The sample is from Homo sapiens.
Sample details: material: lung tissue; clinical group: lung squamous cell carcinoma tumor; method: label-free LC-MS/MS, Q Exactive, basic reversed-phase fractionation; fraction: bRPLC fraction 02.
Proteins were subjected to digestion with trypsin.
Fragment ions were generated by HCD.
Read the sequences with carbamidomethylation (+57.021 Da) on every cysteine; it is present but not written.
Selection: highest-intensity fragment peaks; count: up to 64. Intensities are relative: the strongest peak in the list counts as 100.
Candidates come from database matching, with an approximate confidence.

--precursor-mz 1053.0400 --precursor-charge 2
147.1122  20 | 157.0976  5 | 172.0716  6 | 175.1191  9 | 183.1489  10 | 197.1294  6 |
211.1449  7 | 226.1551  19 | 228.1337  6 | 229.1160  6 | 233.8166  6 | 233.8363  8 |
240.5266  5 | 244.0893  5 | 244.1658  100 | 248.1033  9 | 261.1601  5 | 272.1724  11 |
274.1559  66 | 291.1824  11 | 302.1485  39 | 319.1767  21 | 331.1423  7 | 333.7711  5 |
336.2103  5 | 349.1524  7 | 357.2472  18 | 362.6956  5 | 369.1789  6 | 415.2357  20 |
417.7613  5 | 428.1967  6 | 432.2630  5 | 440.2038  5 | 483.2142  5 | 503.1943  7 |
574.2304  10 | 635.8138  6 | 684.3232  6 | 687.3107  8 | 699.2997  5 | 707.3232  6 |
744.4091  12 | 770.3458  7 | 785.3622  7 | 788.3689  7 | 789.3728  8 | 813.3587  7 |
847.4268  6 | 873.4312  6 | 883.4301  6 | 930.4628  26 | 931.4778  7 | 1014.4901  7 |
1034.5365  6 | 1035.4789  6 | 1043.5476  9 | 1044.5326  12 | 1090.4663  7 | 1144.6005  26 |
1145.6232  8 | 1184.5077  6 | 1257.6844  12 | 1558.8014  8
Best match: [Carbamyl]-KFLDGDELTLADCNLLPK
How sure: probable, 90%
Mods: carbamylation on the N-terminus
Chemical formula: C92H149N23O31S
Precursor neutral mass: 2104.065 Da
Assignments: 244.17 = y2; 302.15 = b2-NH3; 930.46 = y8; 1144.60 = y10; 319.18 = b2; 147.11 = y1; 415.24 = b3-NH3; 226.16 = y2-H2O; 357.25 = y3; 744.41 = y6; 1044.53 = p-NH3(2+); 1257.68 = y11; 291.18 = a2; 183.15 = LP-CO internal; 1043.55 = y9; 1558.80 = y14; 503.19 = DCNL internal; 211.14 = LP internal; 229.12 = LD internal; 228.13 = NL internal; 261.16 = FL internal; 432.26 = b3